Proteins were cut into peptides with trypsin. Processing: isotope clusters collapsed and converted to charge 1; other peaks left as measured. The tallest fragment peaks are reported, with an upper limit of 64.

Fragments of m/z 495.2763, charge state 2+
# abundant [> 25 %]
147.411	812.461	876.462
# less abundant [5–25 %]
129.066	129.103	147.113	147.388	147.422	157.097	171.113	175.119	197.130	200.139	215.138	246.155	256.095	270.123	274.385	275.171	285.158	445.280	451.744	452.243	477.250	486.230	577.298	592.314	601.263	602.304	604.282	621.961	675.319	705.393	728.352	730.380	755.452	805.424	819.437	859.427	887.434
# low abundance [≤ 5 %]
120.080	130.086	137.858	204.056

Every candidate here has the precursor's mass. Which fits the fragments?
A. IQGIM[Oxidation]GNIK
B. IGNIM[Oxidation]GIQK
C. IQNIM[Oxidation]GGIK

Option B, IGNIM[Oxidation]GIQK. Matched b and y ion counts: 2 for A, 10 for B and 2 for C.

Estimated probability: 99%
What each peak is:
ion	m/z
y1	147.113
y2	275.171
y4	445.280
y5	592.314
y6	705.393
y7	819.437
y8	876.462
b2	171.113
b3	285.158
b6	602.304
y1-H2O	129.103
y1-NH3	130.086
y8-CH4SO	812.461
y8-NH3	859.427